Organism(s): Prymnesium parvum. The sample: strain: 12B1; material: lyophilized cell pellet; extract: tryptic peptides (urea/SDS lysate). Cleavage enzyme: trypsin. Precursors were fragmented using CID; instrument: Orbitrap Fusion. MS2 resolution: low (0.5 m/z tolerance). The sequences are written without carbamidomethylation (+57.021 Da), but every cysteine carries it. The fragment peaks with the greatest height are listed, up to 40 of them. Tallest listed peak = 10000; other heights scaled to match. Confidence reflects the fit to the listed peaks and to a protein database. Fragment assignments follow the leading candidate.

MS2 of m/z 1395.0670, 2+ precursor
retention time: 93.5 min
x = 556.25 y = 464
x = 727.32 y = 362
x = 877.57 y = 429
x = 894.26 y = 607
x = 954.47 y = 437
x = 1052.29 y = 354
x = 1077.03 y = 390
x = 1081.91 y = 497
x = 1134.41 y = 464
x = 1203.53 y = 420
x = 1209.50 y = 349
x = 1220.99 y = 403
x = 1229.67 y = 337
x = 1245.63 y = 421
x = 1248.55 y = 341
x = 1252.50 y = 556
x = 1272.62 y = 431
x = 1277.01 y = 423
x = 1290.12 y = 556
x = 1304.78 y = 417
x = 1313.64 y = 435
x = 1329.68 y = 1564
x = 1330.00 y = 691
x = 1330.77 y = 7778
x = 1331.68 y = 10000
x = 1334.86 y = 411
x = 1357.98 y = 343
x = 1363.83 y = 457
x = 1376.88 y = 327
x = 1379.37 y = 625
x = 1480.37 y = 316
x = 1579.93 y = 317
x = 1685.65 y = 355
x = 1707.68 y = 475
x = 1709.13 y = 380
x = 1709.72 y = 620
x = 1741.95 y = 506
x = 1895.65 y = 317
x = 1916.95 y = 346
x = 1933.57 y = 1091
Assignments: 1134.41 [y9], 1480.37 [y12], 1709.72 [y15], 1895.65 [y16], 894.26 [b8], 1252.50 [b11], 1933.57 [b17], 954.47 [y8-17], 1052.29 [a9]
Match: DLHAECPAWTAGGECYDNPGFMYK (prob. 90%)
Error: -5.8 ppm; Bonds covered: 6 of 23; From protein: ShKT domain-containing protein (AB1Y20_023137, A0AB34JDI6); Location: 135-158